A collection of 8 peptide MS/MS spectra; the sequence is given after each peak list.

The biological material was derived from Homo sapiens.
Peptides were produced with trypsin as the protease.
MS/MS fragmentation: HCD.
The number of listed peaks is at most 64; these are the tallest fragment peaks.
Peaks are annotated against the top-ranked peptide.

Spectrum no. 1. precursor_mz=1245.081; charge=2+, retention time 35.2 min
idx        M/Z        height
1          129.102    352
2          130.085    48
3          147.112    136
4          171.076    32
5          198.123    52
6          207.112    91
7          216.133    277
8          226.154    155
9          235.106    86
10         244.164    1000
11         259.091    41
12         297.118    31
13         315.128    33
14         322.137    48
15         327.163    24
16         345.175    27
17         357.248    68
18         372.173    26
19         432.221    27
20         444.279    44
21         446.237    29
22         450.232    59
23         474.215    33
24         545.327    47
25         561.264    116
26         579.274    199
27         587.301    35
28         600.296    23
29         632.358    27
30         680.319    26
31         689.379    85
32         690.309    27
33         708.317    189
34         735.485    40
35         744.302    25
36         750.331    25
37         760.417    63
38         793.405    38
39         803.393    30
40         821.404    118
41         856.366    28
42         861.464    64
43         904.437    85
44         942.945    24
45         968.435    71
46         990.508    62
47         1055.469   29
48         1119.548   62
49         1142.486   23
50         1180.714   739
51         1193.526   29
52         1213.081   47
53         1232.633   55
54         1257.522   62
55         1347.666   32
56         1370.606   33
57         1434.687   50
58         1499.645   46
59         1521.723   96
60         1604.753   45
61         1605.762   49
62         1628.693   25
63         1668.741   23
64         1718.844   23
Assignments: {"244.164": "y2", "129.102": "y1-H2O", "216.133": "int. SK", "579.274": "b5", "708.317": "b6", "226.154": "y2-H2O", "147.112": "y1", "821.404": "b7", "561.264": "b5-H2O", "1521.723": "y15", "207.112": "a2", "235.106": "b2", "904.437": "b8-CH4SO", "689.379": "y7", "968.435": "b8", "357.248": "y3", "861.464": "y9", "760.417": "y8", "990.508": "y10", "1257.522": "b11", "1119.548": "y11", "450.232": "b4", "1232.633": "y12", "198.123": "int. SK-H2O", "1434.687": "y14", "1605.762": "y16-CH4SO M+1", "322.137": "b3", "130.085": "y1-NH3", "1213.081": "parent-CH4SO++", "545.327": "y5", "1499.645": "b13", "1604.753": "y16-CH4SO", "444.279": "y4", "259.091": "int. EE", "793.405": "a7", "1370.606": "b12", "474.215": "int. SKEE", "1347.666": "y13", "803.393": "b7-H2O", "1055.469": "b9", "1193.526": "b11-CH4SO", "856.366": "b15-H2O++", "345.175": "int. SKE", "632.358": "y6", "432.221": "b4-H2O", "690.309": "b6-H2O", "680.319": "a6", "372.173": "int. EEL", "1628.693": "b14", "750.331": "b13++", "327.163": "int. SKE-H2O", "1668.741": "y16"}
Peptide matches:
1. SFSKEELM[Oxidation]SSDLEETAGSTSIPK	very strong, 99%
Calculated monoisotopic mass: 2488.1527 Da
Bond coverage: 21 of 22
Residues whose order the peaks leave open: S1-F2

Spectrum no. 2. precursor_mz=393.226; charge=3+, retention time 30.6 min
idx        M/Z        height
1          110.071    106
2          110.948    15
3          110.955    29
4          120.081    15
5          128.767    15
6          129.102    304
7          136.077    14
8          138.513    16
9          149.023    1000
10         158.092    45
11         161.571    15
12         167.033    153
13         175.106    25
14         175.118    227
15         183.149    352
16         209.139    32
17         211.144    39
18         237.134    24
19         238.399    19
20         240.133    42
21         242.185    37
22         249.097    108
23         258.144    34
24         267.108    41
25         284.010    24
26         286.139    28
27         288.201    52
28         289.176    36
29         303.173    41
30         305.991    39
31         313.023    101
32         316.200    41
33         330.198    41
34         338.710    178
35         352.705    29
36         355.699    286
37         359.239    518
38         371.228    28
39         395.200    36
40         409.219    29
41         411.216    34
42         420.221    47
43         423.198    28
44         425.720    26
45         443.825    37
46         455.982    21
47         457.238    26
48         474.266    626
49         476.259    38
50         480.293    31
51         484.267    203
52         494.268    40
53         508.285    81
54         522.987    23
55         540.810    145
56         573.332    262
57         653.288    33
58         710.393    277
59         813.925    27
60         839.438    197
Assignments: {"474.266": "y4", "359.239": "y3", "183.149": "a2", "355.699": "y6++", "710.393": "y6", "573.332": "y5", "175.118": "y1", "484.267": "y8++", "839.438": "y7", "540.810": "y9++", "249.097": "int. EH-H2O", "110.071": "imm(H)", "508.285": "int. LKEH", "288.201": "y2", "420.221": "y7++", "158.092": "y1-NH3", "240.133": "int. KE-H2O", "303.173": "b5++", "267.108": "int. EH", "494.268": "int. KEHV", "211.144": "b2", "242.185": "int. LK", "395.200": "int. KEH", "258.144": "int. KE", "411.216": "y7-H2O++", "209.139": "int. HV-CO", "352.705": "b6++", "286.139": "int. VDA", "423.198": "int. HVDA", "371.228": "int. LKE", "457.238": "y4-NH3", "237.134": "int. HV"}
Peptide matches:
1. PLKEHVDALR	very strong, 99%
Calculated monoisotopic mass: 1176.6615 Da
Bond coverage: 9 of 9
Residues whose order the peaks leave open: none

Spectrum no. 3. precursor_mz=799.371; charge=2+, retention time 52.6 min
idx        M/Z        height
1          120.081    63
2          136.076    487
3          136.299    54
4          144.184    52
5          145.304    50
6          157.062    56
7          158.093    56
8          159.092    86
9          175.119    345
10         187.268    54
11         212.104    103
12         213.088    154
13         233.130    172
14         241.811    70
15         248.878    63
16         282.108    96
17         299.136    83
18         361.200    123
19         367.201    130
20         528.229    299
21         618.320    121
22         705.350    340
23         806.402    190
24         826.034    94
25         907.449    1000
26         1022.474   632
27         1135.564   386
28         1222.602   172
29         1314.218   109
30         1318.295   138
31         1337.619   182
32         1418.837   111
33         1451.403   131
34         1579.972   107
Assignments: {"907.449": "y7", "1022.474": "y8", "136.076": "imm(Y)", "1135.564": "y9", "175.119": "y1", "705.350": "y5", "806.402": "y6", "1337.619": "y11", "1222.602": "y10", "233.130": "a2", "213.088": "int. PN[Deamidated]", "361.200": "y2", "618.320": "y4", "159.092": "imm(W)", "158.093": "y1-NH3"}
Peptide matches:
1. YPN[Deamidated]SLDTTSWAWR	very strong, 99%
Calculated monoisotopic mass: 1596.7209 Da
Bond coverage: 10 of 12
Residues whose order the peaks leave open: Y1-P2, W10-A11

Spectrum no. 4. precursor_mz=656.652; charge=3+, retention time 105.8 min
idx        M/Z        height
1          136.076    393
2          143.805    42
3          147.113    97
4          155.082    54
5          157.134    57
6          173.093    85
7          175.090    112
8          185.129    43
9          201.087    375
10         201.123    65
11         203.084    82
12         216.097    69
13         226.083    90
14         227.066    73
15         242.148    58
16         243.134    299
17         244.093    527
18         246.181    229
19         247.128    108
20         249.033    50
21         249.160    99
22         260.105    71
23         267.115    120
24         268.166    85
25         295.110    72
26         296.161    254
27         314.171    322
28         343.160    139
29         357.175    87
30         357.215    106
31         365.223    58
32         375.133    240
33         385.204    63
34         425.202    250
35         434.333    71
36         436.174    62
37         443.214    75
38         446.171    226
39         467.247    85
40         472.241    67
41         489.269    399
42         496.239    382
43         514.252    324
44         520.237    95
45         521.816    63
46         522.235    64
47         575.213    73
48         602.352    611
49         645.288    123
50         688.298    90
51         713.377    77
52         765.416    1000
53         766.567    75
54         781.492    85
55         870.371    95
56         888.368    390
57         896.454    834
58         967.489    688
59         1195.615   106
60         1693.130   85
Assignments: {"765.416": "y6", "896.454": "y7", "967.489": "y8", "602.352": "y5", "244.093": "int. QD", "489.269": "y4", "136.076": "imm(Y)", "888.368": "b8", "496.239": "b5-H2O", "201.087": "b2", "514.252": "b5", "314.171": "b3", "243.134": "int. LE", "296.161": "b3-H2O", "425.202": "b4-H2O", "375.133": "int. MQD", "246.181": "y2", "446.171": "int. AMQD", "343.160": "int. NEV", "645.288": "b6", "267.115": "int. MY-CO", "175.090": "int. AM-CO", "357.215": "y3-H2O", "1195.615": "y10", "147.113": "y1", "870.371": "b8-H2O", "520.237": "int. YINE", "357.175": "int. QDL", "173.093": "a2", "203.084": "int. AM", "443.214": "b4", "295.110": "int. MY", "260.105": "int. MQ", "216.097": "int. QD-CO", "472.241": "y4-NH3", "522.235": "int. MYIN", "157.134": "int. AL-CO", "185.129": "int. AL"}
Peptide matches:
1. EALEAMQDLAMYINEVK	very strong, 99%
Calculated monoisotopic mass: 1966.9380 Da
Bond coverage: 14 of 16
Residues whose order the peaks leave open: E1-A2, N14-E15

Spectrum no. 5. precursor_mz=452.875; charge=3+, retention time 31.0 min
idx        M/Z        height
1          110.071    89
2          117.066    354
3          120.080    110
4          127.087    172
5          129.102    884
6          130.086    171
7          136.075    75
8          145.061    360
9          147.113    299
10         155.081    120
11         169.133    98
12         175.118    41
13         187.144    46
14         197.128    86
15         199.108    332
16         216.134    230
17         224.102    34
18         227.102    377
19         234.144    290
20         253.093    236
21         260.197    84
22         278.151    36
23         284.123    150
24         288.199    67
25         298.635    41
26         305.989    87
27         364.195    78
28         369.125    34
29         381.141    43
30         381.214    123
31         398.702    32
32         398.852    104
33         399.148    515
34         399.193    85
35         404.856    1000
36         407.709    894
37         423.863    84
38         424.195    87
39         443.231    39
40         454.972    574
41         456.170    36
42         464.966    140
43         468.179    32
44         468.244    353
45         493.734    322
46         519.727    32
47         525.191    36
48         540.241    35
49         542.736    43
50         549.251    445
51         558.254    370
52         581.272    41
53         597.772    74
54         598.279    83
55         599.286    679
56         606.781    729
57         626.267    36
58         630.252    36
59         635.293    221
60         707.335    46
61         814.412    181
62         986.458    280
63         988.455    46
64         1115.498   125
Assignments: {"404.856": "y11+++", "407.709": "y7++", "129.102": "y1-H2O", "606.781": "y11++", "599.286": "y5", "399.148": "int. PEGD", "549.251": "y10-H2O++", "227.102": "int. PE", "558.254": "y10++", "145.061": "b2", "117.066": "a2", "468.244": "y4", "199.108": "int. PE-CO", "493.734": "y9++", "147.113": "y1", "234.144": "y2", "986.458": "y9", "216.134": "y2-H2O", "635.293": "y12++", "814.412": "y7", "127.087": "int. GP-CO", "130.086": "y1-NH3", "284.123": "int. GPE", "1115.498": "y10", "381.214": "y3", "155.081": "int. GP", "120.080": "imm(F)", "424.195": "y12+++ M+1", "399.193": "y7-NH3++", "423.863": "y12+++", "364.195": "y6++", "597.772": "y11-H2O++", "581.272": "y5-H2O", "525.191": "b6-H2O", "224.102": "b3-H2O", "398.702": "y7-H2O++"}
Peptide matches:
1. SGPEGDSKMSFSK	very strong, 99%
Calculated monoisotopic mass: 1355.6027 Da
Bond coverage: 11 of 12
Residues whose order the peaks leave open: G5-D6

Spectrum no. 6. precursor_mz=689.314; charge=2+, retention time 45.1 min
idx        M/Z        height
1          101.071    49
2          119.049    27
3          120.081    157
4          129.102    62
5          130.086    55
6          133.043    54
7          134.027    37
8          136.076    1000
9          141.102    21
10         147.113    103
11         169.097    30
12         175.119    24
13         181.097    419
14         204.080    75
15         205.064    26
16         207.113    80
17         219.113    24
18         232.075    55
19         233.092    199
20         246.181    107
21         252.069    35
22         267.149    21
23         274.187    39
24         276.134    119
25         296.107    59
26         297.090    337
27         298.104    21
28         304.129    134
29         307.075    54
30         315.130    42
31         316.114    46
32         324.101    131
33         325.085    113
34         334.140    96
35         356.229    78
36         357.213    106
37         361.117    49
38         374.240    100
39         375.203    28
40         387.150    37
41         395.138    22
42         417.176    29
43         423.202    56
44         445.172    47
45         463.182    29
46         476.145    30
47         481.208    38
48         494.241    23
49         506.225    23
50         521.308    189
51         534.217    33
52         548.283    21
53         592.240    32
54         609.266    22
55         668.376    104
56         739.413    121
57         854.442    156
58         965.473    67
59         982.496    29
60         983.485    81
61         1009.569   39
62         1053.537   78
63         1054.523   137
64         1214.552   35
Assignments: {"136.076": "imm(Y)", "521.308": "y4", "120.081": "imm(F)", "854.442": "y7", "1054.523": "y9", "324.101": "b2", "739.413": "y6", "276.134": "int. FQ", "246.181": "y2", "357.213": "y3-NH3", "668.376": "y5", "147.113": "y1", "374.240": "y3", "334.140": "int. DAF", "983.485": "y8", "356.229": "y3-H2O", "204.080": "int. C[Carbamidomethyl]A-CO", "965.473": "y8-H2O", "129.102": "y1-H2O", "296.107": "a2", "423.202": "int. FFQ", "130.086": "y1-NH3", "232.075": "int. C[Carbamidomethyl]A", "133.043": "imm(C(cam))", "101.071": "imm(Q)", "361.117": "int. C[Carbamidomethyl]AQ[Deamidated]", "316.114": "int. AQ[Deamidated]D", "481.208": "int. DAFF", "387.150": "int. AQ[Deamidated]DA", "1214.552": "y10", "476.145": "int. C[Carbamidomethyl]AQ[Deamidated]D", "463.182": "int. Q[Deamidated]DAF", "375.203": "int. FQV", "219.113": "int. AF", "494.241": "int. AFFQ", "395.138": "b3"}
Peptide matches:
1. YC[Carbamidomethyl]AQ[Deamidated]DAFFQVK	very strong, 99%
Calculated monoisotopic mass: 1376.6071 Da
Bond coverage: 10 of 10
Residues whose order the peaks leave open: none

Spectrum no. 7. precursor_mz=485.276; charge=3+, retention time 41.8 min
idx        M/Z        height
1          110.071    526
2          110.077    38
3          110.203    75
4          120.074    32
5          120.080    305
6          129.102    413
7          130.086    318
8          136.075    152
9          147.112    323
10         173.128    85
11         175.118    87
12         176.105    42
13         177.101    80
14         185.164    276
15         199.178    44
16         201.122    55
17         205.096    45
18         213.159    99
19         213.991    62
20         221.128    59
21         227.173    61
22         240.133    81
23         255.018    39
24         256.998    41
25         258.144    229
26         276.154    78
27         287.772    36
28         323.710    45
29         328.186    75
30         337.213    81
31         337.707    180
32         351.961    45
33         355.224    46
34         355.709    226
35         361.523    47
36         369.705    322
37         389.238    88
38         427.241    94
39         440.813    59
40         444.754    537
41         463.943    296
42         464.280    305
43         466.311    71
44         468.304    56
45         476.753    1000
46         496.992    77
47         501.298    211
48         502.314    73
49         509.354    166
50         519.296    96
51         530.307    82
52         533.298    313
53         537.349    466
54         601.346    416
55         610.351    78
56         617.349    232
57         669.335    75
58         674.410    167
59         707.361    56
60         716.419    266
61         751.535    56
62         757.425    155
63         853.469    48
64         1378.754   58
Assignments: {"476.753": "b8++", "110.071": "imm(H)", "537.349": "b5-CH4SO", "601.346": "b5", "129.102": "y1-H2O", "147.112": "y1", "369.705": "b6++", "130.086": "y1-NH3", "533.298": "b9++", "464.280": "parent-CH4SO+++ M+1", "463.943": "parent-CH4SO+++", "716.419": "y6", "617.349": "y5", "258.144": "y2-H2O", "674.410": "b6-CH4SO", "519.296": "y9++", "427.241": "y7++", "389.238": "y3", "530.307": "b4", "276.154": "y2", "328.186": "int. VDL", "502.314": "y4", "466.311": "b4-CH4SO", "227.173": "int. LL", "853.469": "y7", "199.178": "int. LL-CO"}
Peptide matches:
1. RM[Oxidation]LLAHVDLIEK	very strong, 99%
Calculated monoisotopic mass: 1452.8123 Da
Bond coverage: 9 of 11
Residues whose order the peaks leave open: R1-L3

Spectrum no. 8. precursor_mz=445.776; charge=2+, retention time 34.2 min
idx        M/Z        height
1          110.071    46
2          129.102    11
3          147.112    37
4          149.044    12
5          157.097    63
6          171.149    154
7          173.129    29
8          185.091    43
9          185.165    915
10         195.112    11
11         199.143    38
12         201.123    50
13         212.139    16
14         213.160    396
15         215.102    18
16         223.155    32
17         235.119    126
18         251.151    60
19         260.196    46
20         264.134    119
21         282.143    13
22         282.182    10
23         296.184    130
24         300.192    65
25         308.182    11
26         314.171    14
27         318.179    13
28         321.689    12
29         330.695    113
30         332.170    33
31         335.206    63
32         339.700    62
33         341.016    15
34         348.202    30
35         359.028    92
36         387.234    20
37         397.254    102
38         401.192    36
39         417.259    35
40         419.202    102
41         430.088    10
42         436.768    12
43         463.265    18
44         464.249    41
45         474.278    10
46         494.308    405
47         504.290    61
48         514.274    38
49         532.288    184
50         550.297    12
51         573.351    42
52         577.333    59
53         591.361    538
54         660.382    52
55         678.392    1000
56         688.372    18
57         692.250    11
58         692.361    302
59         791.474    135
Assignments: {"678.392": "y6", "185.165": "a2", "591.361": "y5", "494.308": "y4", "213.160": "b2", "791.474": "y7", "296.184": "y5++", "235.119": "int. PH", "264.134": "int. SPP-H2O", "330.695": "y6-H2O++", "419.202": "int. SPPH", "397.254": "y3", "300.192": "b3", "157.097": "int. SP-CO", "339.700": "y6++", "251.151": "int. HI", "660.382": "y6-H2O", "201.123": "int. LS", "260.196": "y2", "110.071": "imm(H)", "185.091": "int. SP", "147.112": "y1", "332.170": "int. PPH", "223.155": "int. HI-CO", "348.202": "int. PHI", "173.129": "int. LS-CO", "387.234": "y7-H2O++", "282.143": "int. SPP", "436.768": "parent-H2O++", "129.102": "y1-H2O", "195.112": "int. PP", "282.182": "b3-H2O"}
Peptide matches:
1. VLSPPHIK	very strong, 99%
Calculated monoisotopic mass: 889.5385 Da
Bond coverage: 7 of 7
Residues whose order the peaks leave open: none